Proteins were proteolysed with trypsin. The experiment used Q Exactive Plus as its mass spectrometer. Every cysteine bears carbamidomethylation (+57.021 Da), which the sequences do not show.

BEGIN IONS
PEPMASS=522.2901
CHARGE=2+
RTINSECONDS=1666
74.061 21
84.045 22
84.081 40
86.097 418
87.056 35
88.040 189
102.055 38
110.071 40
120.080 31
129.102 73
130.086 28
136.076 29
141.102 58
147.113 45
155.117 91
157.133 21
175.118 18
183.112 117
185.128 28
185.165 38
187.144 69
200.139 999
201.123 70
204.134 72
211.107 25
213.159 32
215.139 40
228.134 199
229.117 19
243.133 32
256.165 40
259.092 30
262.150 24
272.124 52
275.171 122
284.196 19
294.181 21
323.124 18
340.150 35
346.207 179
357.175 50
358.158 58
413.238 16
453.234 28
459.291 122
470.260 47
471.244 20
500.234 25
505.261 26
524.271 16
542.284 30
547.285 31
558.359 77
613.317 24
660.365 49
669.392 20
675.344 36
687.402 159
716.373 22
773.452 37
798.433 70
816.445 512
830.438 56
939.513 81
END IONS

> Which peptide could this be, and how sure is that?
1) NIEEVIAAGK | near certain, 99%

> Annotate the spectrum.
immonium E-H2O 84.045
immonium K-NH3 84.081
immonium L/I 86.097
a1 87.056
immonium E 102.055
y1-H2O 129.102
y1-NH3 130.086
y1 147.113
internal-IA-CO 157.133
internal-IA 185.128
internal-VI-CO 185.165
a2 200.139
internal-EV-CO 201.123
y2 204.134
b2-NH3 211.107
internal-VI 213.159
internal-IE-CO 215.139
b2 228.134
internal-EV 229.117
internal-IE 243.133
internal-IAA 256.165
internal-EE 259.092
y3 275.171
internal-VIA 284.196
b3-NH3 340.150
y4 346.207
b3 357.175
internal-EEV 358.158
internal-EVIA 413.238
y5 459.291
internal-IEEV 471.244
y6 558.359
y7-H2O 669.392
y7 687.402
y8-H2O 798.433
y8 816.445

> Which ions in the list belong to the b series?
b2 and b3.

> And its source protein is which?
Large ribosomal subunit protein P2 (NEZAVI_LOCUS11317, A0A9P0HH95), residues 50 to 59.

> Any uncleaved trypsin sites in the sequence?
No.